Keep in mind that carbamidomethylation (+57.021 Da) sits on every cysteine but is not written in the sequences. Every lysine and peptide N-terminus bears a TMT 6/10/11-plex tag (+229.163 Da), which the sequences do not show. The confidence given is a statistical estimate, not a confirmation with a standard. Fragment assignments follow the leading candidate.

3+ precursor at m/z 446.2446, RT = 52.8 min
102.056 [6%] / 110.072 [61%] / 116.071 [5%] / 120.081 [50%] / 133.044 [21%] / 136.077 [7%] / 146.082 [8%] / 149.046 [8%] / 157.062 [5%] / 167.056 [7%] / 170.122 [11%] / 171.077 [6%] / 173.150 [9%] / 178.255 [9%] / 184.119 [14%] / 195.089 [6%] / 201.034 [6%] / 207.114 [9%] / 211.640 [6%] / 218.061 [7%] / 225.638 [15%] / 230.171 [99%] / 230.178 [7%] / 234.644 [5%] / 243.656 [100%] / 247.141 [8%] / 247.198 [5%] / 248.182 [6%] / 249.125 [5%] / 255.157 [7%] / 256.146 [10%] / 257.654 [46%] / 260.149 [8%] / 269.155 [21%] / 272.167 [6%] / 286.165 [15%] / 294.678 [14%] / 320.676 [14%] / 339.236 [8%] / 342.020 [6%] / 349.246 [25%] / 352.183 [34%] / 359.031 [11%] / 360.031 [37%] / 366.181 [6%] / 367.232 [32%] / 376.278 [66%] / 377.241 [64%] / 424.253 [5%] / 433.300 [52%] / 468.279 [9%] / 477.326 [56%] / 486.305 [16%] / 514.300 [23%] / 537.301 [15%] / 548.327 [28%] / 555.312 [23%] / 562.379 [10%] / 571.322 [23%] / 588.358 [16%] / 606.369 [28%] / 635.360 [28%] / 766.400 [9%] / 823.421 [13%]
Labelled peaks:
- 376.28: y1 +K
- 477.33: y2 +T
- 606.37: y3 +Q[Deamidated]
- 766.40: y4 +C
- 823.42: y5 +G
- 377.24: b1 +F
- 514.30: b2 +H
- 257.65: b2++
- 571.32: b3 +G
- 286.17: b3++
- 366.18: b4++ +C
- 588.36: y3-H2O
- 349.25: a1
- 486.31: a2
- 195.09: internal HG
- 218.06: internal GC
- 110.07: immonium H
- 120.08: immonium F
- 133.04: immonium C(cam)
- 230.17: whole tag
Top hit: FHGCQ[Deamidated]TK
Reliability: firm, 99%
Formula: C53[13C]8H95N13[15N]2O16S
Calculated mass: 1335.7011 Da
Explained intensity: 50%
Taxon: Desulfitobacterium hafniense
Observed mass: 1335.712 Da
Stretches of unproven order: none

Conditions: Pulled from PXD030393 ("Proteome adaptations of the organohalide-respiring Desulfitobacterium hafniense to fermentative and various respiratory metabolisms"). The specimen is from Desulfitobacterium hafniense DCB-2. Recorded for this sample: strain: DCB-2; material: cells; extract: OFF-Gel peptide fraction; fraction: 09. Proteins were proteolysed with trypsin. Spectra from Orbitrap Fusion Lumos, fragmentation method HCD.